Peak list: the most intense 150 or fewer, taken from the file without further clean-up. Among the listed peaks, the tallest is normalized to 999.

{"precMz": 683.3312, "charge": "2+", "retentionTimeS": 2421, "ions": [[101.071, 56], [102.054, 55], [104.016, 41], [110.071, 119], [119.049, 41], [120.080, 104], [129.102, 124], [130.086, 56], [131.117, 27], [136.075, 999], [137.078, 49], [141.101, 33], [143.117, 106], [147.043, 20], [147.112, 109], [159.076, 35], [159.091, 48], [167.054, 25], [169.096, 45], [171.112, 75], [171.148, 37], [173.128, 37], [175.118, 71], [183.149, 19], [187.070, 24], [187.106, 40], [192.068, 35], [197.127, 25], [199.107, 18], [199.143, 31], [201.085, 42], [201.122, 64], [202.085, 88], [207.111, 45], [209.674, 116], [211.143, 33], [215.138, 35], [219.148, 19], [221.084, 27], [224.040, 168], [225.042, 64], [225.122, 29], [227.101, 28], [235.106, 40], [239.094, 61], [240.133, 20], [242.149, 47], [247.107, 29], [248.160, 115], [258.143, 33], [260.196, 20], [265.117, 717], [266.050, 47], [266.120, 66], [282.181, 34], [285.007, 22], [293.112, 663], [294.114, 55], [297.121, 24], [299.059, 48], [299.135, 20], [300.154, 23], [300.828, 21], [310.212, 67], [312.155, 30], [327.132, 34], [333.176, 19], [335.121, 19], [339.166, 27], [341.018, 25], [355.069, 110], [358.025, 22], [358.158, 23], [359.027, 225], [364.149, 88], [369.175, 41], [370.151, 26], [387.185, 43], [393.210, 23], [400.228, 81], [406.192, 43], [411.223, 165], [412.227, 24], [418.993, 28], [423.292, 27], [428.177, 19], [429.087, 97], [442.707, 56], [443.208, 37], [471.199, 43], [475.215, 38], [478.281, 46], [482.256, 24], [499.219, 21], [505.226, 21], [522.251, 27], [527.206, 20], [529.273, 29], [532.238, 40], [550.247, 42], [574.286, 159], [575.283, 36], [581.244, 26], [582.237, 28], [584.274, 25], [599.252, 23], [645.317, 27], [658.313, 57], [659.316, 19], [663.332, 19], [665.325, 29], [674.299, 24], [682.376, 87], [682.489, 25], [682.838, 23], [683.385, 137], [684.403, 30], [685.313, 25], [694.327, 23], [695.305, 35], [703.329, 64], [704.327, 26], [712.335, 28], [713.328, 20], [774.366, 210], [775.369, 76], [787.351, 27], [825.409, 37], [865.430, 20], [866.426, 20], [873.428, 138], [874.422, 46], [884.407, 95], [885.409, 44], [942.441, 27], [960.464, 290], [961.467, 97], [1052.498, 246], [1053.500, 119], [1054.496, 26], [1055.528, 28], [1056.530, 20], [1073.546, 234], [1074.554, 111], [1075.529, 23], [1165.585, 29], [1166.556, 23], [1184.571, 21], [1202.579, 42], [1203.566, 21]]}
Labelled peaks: imm. E at 102.054; y1-H2O at 129.102; y1-NH3 at 130.086; imm. Y at 136.075; imm. Y isotope at 137.078; internal VA-CO at 143.117; y1 at 147.112; internal SV-H2O at 169.096; internal VA at 171.112; internal LS-CO at 173.128; internal SV at 187.106; internal AE at 201.085; internal LS at 201.122; internal SVA-H2O at 240.133; y2 at 248.160; internal SVA at 258.143; a2 at 265.117; a2 isotope at 266.120; b2 at 293.112; b2 isotope at 294.114; internal YY-CO at 299.135; internal VAE at 300.154; internal YY at 327.132; internal AEY at 364.149; internal SVAE at 387.185; y3-H2O at 393.210; b3 at 406.192; y3 at 411.223; y3 isotope at 412.227; internal YYT at 428.177; b4-H2O at 475.215; y4 at 574.286; b6-H2O at 645.317; b6 at 663.332; y5-H2O at 685.313; y5 at 703.329; y5 isotope at 704.327; y6 at 774.366; y6 isotope at 775.369; y7 at 873.428; y8 at 960.464; y8 isotope at 961.467; y9-H2O at 1055.528; y9-H2O isotope at 1056.530; y9 at 1073.546; y9 isotope at 1074.554; y10-H2O at 1184.571; y10 at 1202.579
Shortlist:
1. YELSVAEYYTK, 99%
PTMs: none | Theoretical neutral mass: 1364.6500 Da | Precursor error: -1.6 ppm | Explained intensity: 55% | Backbone bonds with an ion: 10 of 10 | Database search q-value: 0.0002 | Neutral mass: 1364.648 Da | Order taken from the database: none

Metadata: Enzymatic digestion was performed using trypsin. Which instrument? Q Exactive HF.